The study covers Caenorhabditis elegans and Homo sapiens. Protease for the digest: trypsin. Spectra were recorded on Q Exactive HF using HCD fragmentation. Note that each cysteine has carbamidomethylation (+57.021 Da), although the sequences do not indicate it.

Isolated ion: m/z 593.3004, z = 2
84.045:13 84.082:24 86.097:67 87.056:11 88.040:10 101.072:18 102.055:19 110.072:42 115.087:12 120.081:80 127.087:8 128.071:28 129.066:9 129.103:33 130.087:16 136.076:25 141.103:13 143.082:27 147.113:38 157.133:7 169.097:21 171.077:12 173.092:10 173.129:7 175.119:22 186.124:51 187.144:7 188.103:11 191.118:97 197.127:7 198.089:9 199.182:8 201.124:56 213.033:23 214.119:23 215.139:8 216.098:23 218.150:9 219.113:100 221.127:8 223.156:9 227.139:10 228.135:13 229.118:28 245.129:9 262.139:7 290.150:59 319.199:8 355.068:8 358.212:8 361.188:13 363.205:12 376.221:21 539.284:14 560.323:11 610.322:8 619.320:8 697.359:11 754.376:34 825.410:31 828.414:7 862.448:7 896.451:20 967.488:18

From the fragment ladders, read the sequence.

For precursor m/z 593.3004 and charge 2+: neutral mass 1184.586 Da.

y-ion series, C-terminus onward, starting at 19.018 (water plus a proton):
y1 147.113: +128.095 = K
y2 218.150: +71.037 = A
y3 319.199: +101.049 = T
y4 376.221: +57.022 = G
y5 539.284: +163.063 = Y
y6 610.322: +71.038 = A
y7 697.359: +87.037 = S
y8 754.376: +57.017 = G
y9 825.410: +71.034 = A
y10 896.451: +71.041 = A
y11 967.488: +71.037 = A
Last y -> MH+ (whole peptide): 218.11 = a gap, perhaps A + F

From a start of one proton (1.007), the b ions read from the N-terminal end:
b2 219.113: +218.106 = a gap, perhaps A + F
b3 290.150: +71.037 = A
b4 361.188: +71.038 = A

Combined: [218.106]AAAGSAYGTAK. These steps give only the mass of each gap.

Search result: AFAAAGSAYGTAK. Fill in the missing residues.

218.106 = AF (calculated 218.106)
Whole peptide: calculated 1184.583 Da, measured 1184.586.

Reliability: 0.99
Identified fragments: 84.082 imm K-NH3, 101.072 int. AG-CO, 115.087 int. AA-CO, 120.081 imm F, 129.066 int. AG, 129.103 y1-H2O, 130.087 y1-NH3, 136.076 imm Y, 143.082 int. AA, 147.113 y1, 173.092 int. TA, 191.118 a2, 198.089 int. AGS-H2O, 201.124 y2-NH3, 214.119 int. AAA, 216.098 int. AGS, 218.150 y2, 219.113 b2, 290.150 b3, 319.199 y3, 358.212 y4-H2O, 361.188 b4, 376.221 y4, 539.284 y5, 610.322 y6, 697.359 y7, 754.376 y8, 825.410 y9, 896.451 y10, 967.488 y11